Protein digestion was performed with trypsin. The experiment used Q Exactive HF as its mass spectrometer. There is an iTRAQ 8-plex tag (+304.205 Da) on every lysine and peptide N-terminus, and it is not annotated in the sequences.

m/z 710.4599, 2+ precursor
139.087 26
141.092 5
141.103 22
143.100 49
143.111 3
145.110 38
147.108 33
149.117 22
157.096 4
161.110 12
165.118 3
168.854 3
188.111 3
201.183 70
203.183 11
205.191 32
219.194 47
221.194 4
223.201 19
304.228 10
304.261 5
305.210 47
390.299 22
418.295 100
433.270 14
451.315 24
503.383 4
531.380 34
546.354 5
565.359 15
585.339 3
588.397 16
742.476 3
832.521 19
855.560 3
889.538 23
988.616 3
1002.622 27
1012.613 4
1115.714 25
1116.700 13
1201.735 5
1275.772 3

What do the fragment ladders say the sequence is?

The precursor's neutral mass is 1418.905 Da, given m/z 710.4599 and charge 2+.

The y series goes from the C-terminus, and its starting value is water plus a proton (19.018):
y1 451.315: +432.297 = K(+304.21)
y2 565.359: +114.044 = N
y 832.521: +267.162 = a gap of unknown composition
y 889.538: +57.017 = G
y 1002.622: +113.084 = L/I
What remains between the final y ion and the whole peptide (MH+)? 417.29 = L/I with the terminal +304.21

b fragments, read from the N-terminus, starting with one proton (1.007):
b1 418.295: +417.288 = L/I with the terminal +304.21
b2 531.380: +113.085 = L/I
b3 588.397: +57.017 = G
b5 742.476: +154.079 = perhaps G + P (order unknown)
b6 855.560: +113.084 = L/I
Last b ion to whole peptide (MH+, less water): 546.34 = perhaps K(+304.21) + N (order unknown)

Partial sequence: LLG[gap 154.079]LNK. Any L could be I.

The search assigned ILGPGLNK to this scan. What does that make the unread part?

154.079 = PG (calculated 154.074)
The whole peptide comes to 1418.907 Da, against 1418.905 measured.

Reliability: secure
Assignments:
| m/z | ion |
|---|---|
| 418.295 | b(1) |
| 305.210 | tag ion |
| 531.380 | b(2) |
| 1002.622 | y(7) |
| 451.315 | y(1) |
| 889.538 | y(6) |
| 390.299 | a(1) |
| 832.521 | y(5) |
| 588.397 | b(3) |
| 565.359 | y(2) |
| 503.383 | a(2) |
| 855.560 | b(6) |
| 742.476 | b(5) |